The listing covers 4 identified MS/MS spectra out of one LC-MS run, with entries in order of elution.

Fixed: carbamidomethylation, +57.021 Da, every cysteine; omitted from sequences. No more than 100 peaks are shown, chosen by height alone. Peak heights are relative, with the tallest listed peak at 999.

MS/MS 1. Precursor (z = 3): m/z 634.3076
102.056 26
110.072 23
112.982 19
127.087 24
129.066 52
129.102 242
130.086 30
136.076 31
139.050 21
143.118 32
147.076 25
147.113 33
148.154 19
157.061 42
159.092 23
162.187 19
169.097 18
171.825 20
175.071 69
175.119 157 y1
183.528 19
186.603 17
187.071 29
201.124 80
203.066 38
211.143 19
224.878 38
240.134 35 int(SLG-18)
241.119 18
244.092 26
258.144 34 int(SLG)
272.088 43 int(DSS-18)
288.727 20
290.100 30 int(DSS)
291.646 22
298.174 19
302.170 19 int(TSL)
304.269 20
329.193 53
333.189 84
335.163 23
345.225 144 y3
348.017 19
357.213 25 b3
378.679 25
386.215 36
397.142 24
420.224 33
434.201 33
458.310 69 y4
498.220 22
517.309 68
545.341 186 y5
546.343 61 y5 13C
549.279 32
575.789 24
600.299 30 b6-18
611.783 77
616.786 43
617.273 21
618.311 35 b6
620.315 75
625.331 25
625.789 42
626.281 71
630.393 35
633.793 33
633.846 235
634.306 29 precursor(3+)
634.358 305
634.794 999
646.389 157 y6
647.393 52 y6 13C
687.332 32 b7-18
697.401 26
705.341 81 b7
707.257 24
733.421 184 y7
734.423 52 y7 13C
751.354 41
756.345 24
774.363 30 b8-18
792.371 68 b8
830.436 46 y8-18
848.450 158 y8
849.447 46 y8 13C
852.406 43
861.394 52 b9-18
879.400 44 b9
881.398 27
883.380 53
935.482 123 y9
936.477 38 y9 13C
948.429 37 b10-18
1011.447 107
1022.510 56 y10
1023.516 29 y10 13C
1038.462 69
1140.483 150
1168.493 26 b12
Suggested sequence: KIDSSSSSSSSDSTSLGIR, probability 0.99
Theoretical neutral mass: 1899.9021 Da | Precursor mass error: -0.6 ppm | Explained intensity: 35%

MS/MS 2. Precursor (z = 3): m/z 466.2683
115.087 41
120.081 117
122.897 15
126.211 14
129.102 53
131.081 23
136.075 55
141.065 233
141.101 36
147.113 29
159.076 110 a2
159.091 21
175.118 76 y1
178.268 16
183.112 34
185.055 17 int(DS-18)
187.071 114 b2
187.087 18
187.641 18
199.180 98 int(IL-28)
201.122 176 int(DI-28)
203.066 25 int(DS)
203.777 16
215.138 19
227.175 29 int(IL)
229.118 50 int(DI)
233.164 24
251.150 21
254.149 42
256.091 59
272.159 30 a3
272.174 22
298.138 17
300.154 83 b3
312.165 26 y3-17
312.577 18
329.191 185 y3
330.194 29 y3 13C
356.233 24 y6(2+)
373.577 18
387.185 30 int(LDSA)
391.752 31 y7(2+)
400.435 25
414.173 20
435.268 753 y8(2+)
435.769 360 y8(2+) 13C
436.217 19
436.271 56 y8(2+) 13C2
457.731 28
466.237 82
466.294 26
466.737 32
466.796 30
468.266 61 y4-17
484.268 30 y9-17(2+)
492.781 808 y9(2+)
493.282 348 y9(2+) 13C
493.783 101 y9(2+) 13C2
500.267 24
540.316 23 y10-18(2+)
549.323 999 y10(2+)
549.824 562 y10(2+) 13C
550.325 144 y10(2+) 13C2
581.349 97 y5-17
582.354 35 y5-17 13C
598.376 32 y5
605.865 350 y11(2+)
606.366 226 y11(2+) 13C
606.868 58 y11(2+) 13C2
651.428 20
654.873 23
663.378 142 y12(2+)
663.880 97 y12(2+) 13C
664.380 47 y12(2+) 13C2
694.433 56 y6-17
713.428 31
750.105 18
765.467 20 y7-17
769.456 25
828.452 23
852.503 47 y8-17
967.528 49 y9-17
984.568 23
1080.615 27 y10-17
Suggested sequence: ADILDSALLRPGR, probability 0.99
Theoretical neutral mass: 1395.7834 Da | Precursor mass error: -0.2 ppm | Explained intensity: 82%

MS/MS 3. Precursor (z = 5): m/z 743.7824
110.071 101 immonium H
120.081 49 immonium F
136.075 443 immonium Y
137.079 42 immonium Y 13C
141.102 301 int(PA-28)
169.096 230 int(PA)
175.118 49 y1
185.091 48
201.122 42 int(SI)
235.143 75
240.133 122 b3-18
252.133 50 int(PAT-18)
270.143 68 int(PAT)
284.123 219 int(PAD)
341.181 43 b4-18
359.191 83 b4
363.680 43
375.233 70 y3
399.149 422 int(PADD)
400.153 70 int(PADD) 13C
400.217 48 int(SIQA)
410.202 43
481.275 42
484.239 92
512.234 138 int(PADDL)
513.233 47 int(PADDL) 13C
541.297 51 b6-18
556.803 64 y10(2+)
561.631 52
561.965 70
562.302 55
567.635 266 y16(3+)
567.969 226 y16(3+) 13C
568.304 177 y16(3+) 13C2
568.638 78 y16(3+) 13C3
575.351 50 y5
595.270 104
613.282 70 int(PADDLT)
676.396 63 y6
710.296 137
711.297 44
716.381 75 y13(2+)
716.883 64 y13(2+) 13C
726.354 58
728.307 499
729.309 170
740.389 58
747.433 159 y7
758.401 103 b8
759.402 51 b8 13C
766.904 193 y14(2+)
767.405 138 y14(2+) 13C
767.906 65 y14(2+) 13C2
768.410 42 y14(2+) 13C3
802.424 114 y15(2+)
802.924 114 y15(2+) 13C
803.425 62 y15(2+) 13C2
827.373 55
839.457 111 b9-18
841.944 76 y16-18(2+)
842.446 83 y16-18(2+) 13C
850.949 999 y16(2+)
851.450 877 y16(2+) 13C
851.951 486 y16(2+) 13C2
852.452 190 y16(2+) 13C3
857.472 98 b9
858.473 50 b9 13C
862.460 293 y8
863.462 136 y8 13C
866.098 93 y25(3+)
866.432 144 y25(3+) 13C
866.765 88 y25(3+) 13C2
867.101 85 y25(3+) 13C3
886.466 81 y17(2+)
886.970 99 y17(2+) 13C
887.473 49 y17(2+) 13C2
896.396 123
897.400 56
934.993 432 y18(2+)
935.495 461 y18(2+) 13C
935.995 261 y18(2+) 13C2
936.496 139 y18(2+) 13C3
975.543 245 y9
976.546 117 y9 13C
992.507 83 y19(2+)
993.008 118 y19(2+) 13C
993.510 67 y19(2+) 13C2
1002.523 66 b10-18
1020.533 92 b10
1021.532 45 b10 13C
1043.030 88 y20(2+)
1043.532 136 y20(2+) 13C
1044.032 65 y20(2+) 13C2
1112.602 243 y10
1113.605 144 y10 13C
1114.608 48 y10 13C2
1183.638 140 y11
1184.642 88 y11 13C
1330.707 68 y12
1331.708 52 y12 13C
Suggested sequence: GSITSIQAVYVPADDLTDPAPATTFAHLDATTVLSR, probability 0.99
Theoretical neutral mass: 3713.8788 Da | Precursor mass error: -0.9 ppm | Explained intensity: 87%

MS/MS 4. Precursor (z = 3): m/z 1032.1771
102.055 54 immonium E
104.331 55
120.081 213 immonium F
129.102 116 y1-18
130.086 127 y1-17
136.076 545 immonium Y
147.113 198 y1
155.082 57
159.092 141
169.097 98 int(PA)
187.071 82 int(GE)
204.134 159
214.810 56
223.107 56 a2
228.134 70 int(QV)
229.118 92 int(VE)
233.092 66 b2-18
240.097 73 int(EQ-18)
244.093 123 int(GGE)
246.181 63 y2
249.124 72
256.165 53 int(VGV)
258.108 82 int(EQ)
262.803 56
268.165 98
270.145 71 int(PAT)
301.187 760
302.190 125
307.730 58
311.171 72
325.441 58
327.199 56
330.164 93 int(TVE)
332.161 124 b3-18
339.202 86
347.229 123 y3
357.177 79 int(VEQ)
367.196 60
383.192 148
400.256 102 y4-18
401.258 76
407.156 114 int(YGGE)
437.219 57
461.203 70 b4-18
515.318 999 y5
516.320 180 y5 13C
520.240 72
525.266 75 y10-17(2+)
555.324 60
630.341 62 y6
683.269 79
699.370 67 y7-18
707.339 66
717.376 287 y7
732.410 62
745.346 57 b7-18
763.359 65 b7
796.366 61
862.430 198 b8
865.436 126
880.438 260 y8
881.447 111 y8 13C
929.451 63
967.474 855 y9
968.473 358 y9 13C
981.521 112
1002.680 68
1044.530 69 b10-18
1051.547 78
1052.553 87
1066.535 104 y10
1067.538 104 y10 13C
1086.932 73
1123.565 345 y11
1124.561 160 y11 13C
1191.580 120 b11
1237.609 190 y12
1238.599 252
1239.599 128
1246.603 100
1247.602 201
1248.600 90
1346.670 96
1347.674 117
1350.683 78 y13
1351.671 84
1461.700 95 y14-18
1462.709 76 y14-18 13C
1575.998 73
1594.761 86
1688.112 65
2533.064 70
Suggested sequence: YSVEQVGVTVEFYGGELNGVSYSDPATVK, probability 0.90
Theoretical neutral mass: 3093.4819 Da | Precursor mass error: +8.9 ppm | Explained intensity: 63%

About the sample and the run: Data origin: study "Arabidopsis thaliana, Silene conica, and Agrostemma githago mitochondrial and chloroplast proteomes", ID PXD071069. The study asks how loss of mitochondrial tRNA and ribosomal protein genes has reshaped the mitochondrial translation machinery, by comparing proteomes of purified mitochondria, purified chloroplasts and total leaf tissue across flowering plants with different mitochondrial gene content. Two biological replicates were taken per species and sample type. This subset holds the Arabidopsis thaliana purified chloroplast replicates. Protein digestion was performed with trypsin. Tandem mass spectra were obtained on Q Exactive HF by means of HCD fragmentation.